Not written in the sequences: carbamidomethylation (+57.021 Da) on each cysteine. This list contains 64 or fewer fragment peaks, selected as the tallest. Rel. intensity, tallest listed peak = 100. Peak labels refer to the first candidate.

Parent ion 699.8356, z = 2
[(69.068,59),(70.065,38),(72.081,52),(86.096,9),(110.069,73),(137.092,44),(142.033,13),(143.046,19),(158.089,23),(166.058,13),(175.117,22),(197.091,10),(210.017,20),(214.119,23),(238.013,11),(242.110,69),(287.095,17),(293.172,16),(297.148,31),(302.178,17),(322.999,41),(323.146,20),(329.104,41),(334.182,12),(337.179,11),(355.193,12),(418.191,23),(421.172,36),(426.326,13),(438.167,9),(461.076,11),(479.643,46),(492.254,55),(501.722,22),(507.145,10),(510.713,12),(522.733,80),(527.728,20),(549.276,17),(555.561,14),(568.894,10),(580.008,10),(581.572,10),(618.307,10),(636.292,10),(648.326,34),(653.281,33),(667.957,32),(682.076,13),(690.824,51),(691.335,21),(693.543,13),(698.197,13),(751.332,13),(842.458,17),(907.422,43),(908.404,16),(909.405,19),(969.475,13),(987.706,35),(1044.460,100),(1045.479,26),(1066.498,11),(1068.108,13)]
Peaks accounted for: 175.12 (y1), 648.33 (y6), 907.42 (y9), 1044.46 (y10), 522.73 (y10²⁺), 143.05 (b1), 242.11 (b2), 355.19 (b3), 492.25 (b4), 549.28 (b5), 751.33 (b7), 1066.50 (b10), 158.09 (y1-NH3), 337.18 (b3-H2O), 618.31 (b6-H2O), 214.12 (a2), 690.82 (precursor-H2O²⁺), 72.08 (Imm-V), 86.10 (Imm-L/I), 110.07 (Imm-H)
Top hit: [Formyl]-NVIHGSDSVESAR [tentative]

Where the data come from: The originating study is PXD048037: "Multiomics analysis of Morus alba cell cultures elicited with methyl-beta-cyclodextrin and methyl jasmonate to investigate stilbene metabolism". The sample under study is from Morus alba. The sample: material: suspension culture cells; extract: total protein, phenol extraction, tryptic digest. Cleavage enzyme: trypsin. The mass spectrometer used was 6550 iFunnel Q-TOF LC/MS, with CID as the fragmentation method.